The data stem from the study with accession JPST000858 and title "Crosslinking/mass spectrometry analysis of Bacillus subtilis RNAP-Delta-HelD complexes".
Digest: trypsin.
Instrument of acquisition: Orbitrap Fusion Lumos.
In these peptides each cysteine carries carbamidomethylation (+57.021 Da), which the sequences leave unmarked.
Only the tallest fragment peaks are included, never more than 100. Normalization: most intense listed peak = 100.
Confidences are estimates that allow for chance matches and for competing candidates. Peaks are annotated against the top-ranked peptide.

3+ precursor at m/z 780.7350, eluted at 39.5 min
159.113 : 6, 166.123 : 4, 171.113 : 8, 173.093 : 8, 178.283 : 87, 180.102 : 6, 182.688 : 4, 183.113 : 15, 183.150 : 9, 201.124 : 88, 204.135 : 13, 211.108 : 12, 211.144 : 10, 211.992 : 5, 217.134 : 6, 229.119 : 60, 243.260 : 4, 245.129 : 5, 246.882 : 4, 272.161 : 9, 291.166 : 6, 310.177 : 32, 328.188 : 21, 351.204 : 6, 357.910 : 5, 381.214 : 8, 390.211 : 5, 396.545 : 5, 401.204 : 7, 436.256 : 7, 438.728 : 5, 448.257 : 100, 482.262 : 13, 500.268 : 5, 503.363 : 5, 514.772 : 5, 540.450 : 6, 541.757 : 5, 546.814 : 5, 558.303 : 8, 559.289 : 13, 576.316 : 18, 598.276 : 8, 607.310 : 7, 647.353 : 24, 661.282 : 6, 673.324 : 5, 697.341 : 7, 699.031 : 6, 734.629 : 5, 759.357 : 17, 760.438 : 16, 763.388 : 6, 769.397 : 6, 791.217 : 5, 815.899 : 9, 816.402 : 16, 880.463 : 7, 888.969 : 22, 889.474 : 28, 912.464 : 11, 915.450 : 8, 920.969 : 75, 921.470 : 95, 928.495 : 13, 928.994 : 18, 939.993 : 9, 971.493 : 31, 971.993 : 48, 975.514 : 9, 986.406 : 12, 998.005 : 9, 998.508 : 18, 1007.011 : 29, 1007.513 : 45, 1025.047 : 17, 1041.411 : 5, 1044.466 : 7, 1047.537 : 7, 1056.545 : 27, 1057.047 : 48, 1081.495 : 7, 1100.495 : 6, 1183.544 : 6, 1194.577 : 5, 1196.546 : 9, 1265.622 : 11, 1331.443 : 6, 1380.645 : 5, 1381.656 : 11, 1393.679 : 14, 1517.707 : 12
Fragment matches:
y(2) +GK: 204.135
y(3) +F: 351.204
y(4) +P: 448.257
y(5) +Q: 576.316
y(6) +A: 647.353
y(7) +L: 760.438
y(8) +E: 889.474
y(11) +TM(+15.99)Q: 1265.622
y(12) +D: 1380.645
y(13) +H: 1517.707
y(13)^2: 759.357
y(14)^2 +L: 815.899
y(16)^2 +PL: 920.969
y(17)^2 +T: 971.493
y(18)^2 +A: 1007.011
y(19)^2 +V: 1056.545
b(2) +EV: 229.119
b(3) +V: 328.188
b(5) +AT: 500.268
y(5)-NH3: 559.289
y(16)-CH4SO^2: 888.969
y(16)-NH3^2: 912.464
y(18)-H2O^2: 998.005
y(19)-H2O^2: 1047.537
b(2)-H2O: 211.108
b(3)-H2O: 310.177
b(4)-H2O: 381.214
b(5)-H2O: 482.262
a(2): 201.124
VA internal: 171.113
AT internal: 173.093
PL-CO internal: 183.150
PL internal: 211.144
PF-CO internal: 217.134
PF internal: 245.129
VAT internal: 272.161
y(14)^2+i: 816.402
y(16)^2+i: 921.470
y(17)^2+i: 971.993
y(18)-H2O^2+i: 998.508
y(18)^2+i: 1007.513
y(19)^2+i: 1057.047
Candidate: EVVATPLLHDTM(+15.99)QELAQPFGK
Probability: 0.99
Calculated mass: 2339.1831 Da
Error: +0.0 ppm
Share of listed intensity explained: 71%
Bond coverage: 15 of 20
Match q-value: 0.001